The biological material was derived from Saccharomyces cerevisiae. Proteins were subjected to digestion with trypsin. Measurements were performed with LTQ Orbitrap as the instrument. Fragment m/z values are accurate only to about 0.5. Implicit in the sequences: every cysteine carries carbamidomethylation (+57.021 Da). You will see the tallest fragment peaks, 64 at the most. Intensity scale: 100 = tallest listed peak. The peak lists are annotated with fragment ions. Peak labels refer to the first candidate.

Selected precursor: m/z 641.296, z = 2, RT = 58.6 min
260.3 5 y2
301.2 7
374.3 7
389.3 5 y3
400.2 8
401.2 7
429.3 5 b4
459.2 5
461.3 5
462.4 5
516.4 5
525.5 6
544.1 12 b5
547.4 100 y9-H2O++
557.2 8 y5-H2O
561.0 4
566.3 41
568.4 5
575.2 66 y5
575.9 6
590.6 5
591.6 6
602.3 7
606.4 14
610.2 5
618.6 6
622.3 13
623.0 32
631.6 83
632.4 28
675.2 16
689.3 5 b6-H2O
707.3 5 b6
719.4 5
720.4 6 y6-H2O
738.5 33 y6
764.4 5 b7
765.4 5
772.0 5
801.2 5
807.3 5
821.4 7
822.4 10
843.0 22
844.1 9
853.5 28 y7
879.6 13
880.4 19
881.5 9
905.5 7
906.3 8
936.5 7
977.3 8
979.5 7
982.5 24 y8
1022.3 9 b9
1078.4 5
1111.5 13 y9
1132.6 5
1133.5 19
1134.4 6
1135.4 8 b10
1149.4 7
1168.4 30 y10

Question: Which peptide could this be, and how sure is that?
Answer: IGEEDYGEEIK, 99%

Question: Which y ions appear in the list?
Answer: y2, y3, y5, y6, y7, y8, y9 and y10.

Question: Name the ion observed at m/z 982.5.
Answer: The ion at m/z 982.5 is y8, corresponding to the last 8 residues (EDYGEEIK), charge 1+.

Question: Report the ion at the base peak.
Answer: The peak at m/z 547.4 comes from y9-H2O++, that is, the last 9 residues (EEDYGEEIK), charge 2+ after loss of water.

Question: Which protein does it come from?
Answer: Kinetochore-associated protein MTW1 (MTW1, P39731), residues 52 to 62.